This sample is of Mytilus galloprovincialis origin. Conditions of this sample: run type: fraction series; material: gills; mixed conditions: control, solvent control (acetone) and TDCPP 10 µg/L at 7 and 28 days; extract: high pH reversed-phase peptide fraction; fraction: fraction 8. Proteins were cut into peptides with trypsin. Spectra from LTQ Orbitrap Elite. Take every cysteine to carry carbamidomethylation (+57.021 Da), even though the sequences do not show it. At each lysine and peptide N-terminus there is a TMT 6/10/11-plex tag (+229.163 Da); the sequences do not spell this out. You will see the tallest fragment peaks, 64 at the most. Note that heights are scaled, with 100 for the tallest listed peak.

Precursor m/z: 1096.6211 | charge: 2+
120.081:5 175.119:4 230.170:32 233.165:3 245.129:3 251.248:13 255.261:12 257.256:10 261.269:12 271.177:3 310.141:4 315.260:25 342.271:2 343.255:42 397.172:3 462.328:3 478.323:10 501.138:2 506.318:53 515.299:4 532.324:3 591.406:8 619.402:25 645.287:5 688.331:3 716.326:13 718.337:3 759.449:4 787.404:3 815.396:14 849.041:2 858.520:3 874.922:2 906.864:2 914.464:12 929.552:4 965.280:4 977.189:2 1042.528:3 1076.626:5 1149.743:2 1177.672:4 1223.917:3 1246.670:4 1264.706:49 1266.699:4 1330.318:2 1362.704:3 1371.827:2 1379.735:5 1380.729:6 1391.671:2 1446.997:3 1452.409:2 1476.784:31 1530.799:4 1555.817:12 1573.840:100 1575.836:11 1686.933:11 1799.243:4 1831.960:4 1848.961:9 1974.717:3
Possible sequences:
1. IYLPPDSTFAVVQPFIR [very strong, 99%]
Mods: only the fixed ones
Calculated mass: 2191.2244 Da
Error: +1.5 ppm
Matched intensity: 72%
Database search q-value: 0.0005
Organism: Mytilus galloprovincialis
Measured neutral mass: 2191.228 Da
Residues the ladder does not order: V12-Q13, P14-I16
Assigned peaks: 175.119 y1, 532.324 y4, 759.449 y6, 858.520 y7, 929.552 y8, 1076.626 y9, 1177.672 y10, 1264.706 y11, 1379.735 y12, 1476.784 y13, 1573.840 y14, 1686.933 y15, 343.255 b1, 506.318 b2, 619.402 b3, 271.177 y2-17, 515.299 y4-17, 1362.704 y12-17, 1555.817 y14-18, 1831.960 y16-18, 315.260 a1, 478.323 a2, 591.406 a3, 245.129 int PF, 310.141 int PPD, 397.172 int PPDS, 645.287 int PPDSTF, 120.081 imm. F, 230.170 tag ion, 1380.729 y12 13C